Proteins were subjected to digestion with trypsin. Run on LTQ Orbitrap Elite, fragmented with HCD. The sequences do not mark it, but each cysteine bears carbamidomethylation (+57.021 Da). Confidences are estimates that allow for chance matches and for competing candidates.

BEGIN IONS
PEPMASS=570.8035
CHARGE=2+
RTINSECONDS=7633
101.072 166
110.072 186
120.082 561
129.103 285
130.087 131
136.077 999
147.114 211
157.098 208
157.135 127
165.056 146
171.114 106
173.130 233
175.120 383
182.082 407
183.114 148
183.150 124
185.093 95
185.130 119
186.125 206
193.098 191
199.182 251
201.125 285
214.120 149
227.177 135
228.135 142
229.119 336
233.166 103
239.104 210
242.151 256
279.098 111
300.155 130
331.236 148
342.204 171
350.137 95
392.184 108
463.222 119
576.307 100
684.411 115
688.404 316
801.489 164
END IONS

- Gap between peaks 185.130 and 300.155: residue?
  The spacing comes out at 115.025. That corresponds to aspartate (D), residue mass 115.027.

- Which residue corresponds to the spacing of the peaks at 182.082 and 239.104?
  The difference is 57.022, which corresponds to glycine (G), residue mass 57.021.

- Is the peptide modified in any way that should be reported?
  Negative.

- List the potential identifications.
  LADYLINVGY [0.99]

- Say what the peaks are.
  136.08 -> immonium Y, 157.14 -> a2+, 182.08 -> y1+, 185.13 -> b2+, 239.10 -> y2+, 300.16 -> b3+, 350.14 -> internal ADY, 392.18 -> internal DYL, 463.22 -> b4+, 576.31 -> b5+

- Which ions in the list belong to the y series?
  y1 and y2.

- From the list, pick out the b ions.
  b2, b3, b4 and b5.

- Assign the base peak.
  That's immonium Y at m/z 136.077, in other words the immonium ion of tyrosine.

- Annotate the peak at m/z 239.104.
  It is y2+ at m/z 239.104: the last 2 residues (GY), charge 1+.